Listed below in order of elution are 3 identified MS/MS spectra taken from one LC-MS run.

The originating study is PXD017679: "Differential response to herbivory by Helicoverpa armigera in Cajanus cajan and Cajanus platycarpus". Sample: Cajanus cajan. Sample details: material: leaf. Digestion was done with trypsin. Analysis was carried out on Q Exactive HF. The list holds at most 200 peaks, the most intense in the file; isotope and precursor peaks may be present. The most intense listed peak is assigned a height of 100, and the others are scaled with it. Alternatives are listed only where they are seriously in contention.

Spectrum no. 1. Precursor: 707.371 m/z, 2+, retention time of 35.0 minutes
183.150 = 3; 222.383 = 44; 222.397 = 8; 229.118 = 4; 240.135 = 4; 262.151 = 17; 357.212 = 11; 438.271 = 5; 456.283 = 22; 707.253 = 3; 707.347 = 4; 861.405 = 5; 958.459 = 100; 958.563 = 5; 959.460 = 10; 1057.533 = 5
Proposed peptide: VEKVPGGQLEDSR, 90%
Calculated mass: 1412.7260 Da; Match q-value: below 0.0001; Precursor neutral mass: 1412.727 Da
Fragment assignments: 229.118 -> b2, 262.151 -> y2, 357.212 -> b3, 438.271 -> b4-H2O, 456.283 -> b4, 861.405 -> y8, 958.459 -> y9, 959.460 -> y9 iso1, 1057.533 -> y10

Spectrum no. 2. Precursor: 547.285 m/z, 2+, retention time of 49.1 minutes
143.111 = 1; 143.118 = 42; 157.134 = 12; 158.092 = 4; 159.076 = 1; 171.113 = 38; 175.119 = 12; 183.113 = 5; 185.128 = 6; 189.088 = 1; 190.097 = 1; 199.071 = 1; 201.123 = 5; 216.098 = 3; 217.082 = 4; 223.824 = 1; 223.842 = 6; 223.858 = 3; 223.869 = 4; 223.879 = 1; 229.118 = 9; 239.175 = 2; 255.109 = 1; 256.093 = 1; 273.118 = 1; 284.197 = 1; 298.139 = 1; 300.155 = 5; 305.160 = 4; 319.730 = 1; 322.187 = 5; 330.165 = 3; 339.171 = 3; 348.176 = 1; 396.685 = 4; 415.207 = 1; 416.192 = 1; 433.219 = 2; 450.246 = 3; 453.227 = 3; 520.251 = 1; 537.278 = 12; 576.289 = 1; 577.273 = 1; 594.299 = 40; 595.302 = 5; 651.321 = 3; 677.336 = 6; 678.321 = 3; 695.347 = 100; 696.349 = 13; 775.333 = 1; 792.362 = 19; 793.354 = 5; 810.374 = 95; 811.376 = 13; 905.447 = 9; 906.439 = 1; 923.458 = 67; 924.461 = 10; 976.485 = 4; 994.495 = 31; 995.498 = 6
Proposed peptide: VALDTGSQFR, 99%
Calculated mass: 1092.5564 Da; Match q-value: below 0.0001; Protein: peroxidase (KK1_022958, A0A151T0N8); Protein positions: 171-180; Precursor neutral mass: 1092.555 Da
Fragment assignments: 143.118 -> a2, 157.134 -> AL-CO internal, 158.092 -> y1-NH3, 159.076 -> TG internal, 171.113 -> b2, 175.119 -> y1, 185.128 -> AL internal, 189.088 -> DT-CO internal, 199.071 -> DT-H2O internal, 201.123 -> LD-CO internal, 216.098 -> SQ internal, 217.082 -> DT internal, 229.118 -> LD internal, 255.109 -> GSQ-H2O internal, 273.118 -> GSQ internal, 284.197 -> b3, 300.155 -> ALD internal, 305.160 -> y2-NH3, 322.187 -> y2, 330.165 -> LDT internal, 339.171 -> y6-H2O²⁺, 348.176 -> y6²⁺, 396.685 -> y7-H2O²⁺, 433.219 -> y3-NH3, 450.246 -> y3, 453.227 -> y8-H2O²⁺, 520.251 -> y4-NH3, 537.278 -> y4, 576.289 -> y5-H2O, 577.273 -> y5-NH3, 594.299 -> y5, 595.302 -> y5 iso1, 677.336 -> y6-H2O, 678.321 -> y6-NH3, 695.347 -> y6, 696.349 -> y6 iso1, 792.362 -> y7-H2O, 793.354 -> y7-NH3, 810.374 -> y7, 811.376 -> y7 iso1, 905.447 -> y8-H2O, 906.439 -> y8-NH3, 923.458 -> y8, 924.461 -> y8 iso1, 976.485 -> y9-H2O, 994.495 -> y9, 995.498 -> y9 iso1

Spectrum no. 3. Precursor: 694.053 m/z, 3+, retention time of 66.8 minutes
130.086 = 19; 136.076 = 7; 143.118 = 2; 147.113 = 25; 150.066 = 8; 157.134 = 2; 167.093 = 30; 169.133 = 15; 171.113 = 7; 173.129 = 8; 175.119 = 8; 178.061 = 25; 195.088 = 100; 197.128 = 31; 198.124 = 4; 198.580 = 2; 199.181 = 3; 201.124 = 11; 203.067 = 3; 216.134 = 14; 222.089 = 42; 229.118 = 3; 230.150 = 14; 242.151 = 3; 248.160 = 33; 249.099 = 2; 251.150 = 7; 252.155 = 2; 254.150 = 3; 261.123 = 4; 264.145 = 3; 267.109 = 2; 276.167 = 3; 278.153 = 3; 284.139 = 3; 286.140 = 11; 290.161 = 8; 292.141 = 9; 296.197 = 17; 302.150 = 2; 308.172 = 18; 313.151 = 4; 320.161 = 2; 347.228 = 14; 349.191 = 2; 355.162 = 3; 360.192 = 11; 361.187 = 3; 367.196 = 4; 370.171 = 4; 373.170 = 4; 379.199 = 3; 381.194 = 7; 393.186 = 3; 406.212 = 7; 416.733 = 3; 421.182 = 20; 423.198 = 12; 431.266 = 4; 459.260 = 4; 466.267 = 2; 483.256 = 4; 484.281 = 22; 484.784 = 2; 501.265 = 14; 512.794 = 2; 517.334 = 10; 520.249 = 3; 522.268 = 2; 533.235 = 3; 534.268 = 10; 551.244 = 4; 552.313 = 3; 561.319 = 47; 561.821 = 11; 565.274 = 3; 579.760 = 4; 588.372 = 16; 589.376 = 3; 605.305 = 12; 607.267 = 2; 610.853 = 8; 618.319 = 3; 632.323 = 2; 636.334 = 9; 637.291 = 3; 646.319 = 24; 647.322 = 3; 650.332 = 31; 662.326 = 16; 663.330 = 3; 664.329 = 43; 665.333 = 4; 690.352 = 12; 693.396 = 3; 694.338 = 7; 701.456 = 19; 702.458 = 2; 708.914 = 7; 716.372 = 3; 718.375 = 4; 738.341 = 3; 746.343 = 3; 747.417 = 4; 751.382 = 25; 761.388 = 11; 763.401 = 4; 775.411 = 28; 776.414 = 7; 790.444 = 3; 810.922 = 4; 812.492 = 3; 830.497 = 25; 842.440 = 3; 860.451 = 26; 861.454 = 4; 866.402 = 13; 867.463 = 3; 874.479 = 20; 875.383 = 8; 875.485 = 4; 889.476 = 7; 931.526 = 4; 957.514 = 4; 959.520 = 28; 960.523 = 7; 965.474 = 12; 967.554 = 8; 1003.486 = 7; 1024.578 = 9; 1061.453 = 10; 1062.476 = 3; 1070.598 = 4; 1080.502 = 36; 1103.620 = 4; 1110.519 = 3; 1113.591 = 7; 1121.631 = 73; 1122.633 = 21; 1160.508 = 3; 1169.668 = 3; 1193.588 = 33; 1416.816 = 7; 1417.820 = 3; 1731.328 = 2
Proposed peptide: LGDSKYPVVPGHEIAGIVTK, 99%
Calculated mass: 2079.1364 Da; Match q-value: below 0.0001; Protein: mannitol dehydrogenase (KK1_041887, A0A151R322); Protein positions: 58-77; Precursor neutral mass: 2079.137 Da
Fragment assignments: 130.086 -> y1-NH3, 136.076 -> Y immonium, 143.118 -> a2, 147.113 -> y1, 167.093 -> GH-CO internal, 169.133 -> PV-CO internal, 171.113 -> b2, 173.129 -> VT-CO internal, 195.088 -> GH internal, 197.128 -> PV internal, 198.124 -> SK-H2O internal, 201.124 -> VT internal, 203.067 -> DS internal, 216.134 -> SK internal, 230.150 -> y2-H2O, 242.151 -> IAG internal, 248.160 -> y2, 249.099 -> HE-H2O internal, 254.150 -> VPG internal, 261.123 -> YP internal, 267.109 -> HE internal, 286.140 -> b3, 292.141 -> PGH internal, 296.197 -> PVV internal, 347.228 -> y3, 355.162 -> b4-H2O, 360.192 -> YPV internal, 361.187 -> SKY-H2O internal, 373.170 -> b4, 379.199 -> SKY internal, 381.194 -> b7²⁺, 421.182 -> PGHE internal, 459.260 -> YPVV internal, 483.256 -> b5-H2O, 484.281 -> y9²⁺, 484.784 -> y9²⁺ iso1, 501.265 -> b5, 512.794 -> y10²⁺, 517.334 -> y5, 534.268 -> PGHEI internal, 552.313 -> y11-H2O²⁺, 561.319 -> y11²⁺, 561.821 -> y11²⁺ iso1, 588.372 -> y6, 589.376 -> y6 iso1, 605.305 -> PGHEIA internal, 610.853 -> y12²⁺, 636.334 -> a6, 646.319 -> b6-H2O, 647.322 -> b6-H2O iso1, 664.329 -> b6, 665.333 -> b6 iso1, 690.352 -> b13²⁺, 701.456 -> y7, 702.458 -> y7 iso1, 708.914 -> y14²⁺, 761.388 -> b7, 790.444 -> y15²⁺, 810.922 -> b16²⁺, 812.492 -> y8-H2O, 830.497 -> y8, 842.440 -> b8-H2O, 860.451 -> b8, 861.454 -> b8 iso1, 867.463 -> b17²⁺, 931.526 -> a9, 959.520 -> b9, 960.523 -> b9 iso1, 967.554 -> y9, 1024.578 -> y10, 1103.620 -> y11-H2O, 1113.591 -> b11, 1121.631 -> y11, 1122.633 -> y11 iso1, 1416.816 -> y14, 1417.820 -> y14 iso1